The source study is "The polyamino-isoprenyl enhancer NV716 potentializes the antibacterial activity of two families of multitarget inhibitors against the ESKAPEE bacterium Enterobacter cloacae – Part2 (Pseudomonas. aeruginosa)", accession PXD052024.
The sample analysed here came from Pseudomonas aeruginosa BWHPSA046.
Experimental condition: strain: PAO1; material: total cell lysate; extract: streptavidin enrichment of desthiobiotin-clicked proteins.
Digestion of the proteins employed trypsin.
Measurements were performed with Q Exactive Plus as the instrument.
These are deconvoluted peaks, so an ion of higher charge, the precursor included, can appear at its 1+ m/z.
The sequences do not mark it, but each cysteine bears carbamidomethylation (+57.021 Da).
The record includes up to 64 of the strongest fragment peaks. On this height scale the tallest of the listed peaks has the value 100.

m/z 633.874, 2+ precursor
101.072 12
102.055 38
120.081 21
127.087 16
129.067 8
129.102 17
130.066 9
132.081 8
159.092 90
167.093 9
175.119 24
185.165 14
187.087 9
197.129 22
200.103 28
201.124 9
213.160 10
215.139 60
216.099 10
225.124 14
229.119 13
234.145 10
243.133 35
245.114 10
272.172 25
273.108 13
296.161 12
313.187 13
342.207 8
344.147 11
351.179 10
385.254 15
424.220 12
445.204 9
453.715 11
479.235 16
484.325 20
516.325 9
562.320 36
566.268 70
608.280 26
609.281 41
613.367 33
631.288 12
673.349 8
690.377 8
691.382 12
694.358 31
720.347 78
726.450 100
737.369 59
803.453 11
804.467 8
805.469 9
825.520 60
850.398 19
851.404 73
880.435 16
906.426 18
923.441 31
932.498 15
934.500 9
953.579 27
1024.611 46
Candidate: ELAQVLEVLPR
Conf.: 99%
Molecular formula: C57H99N15O17
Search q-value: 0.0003
Protein match: NAD-specific glutamate dehydrogenase (gdhB, Q9HZE0)
Organism: Pseudomonas aeruginosa
Residues whose order the peaks leave open: E1-L2
Fragment matches: 726.450 y6 | 825.520 y7 | 215.139 a2 | 1024.611 y9 | 102.055 a1 | 243.133 b2 | 613.367 y5 | 953.579 y8 | 272.172 y2 | 175.119 y1 | 484.325 y4 | 385.254 y3 | 225.124 b2-18 | 313.187 int LAQ | 424.220 b4-18 | 296.161 b3-18 | 101.072 immonium Q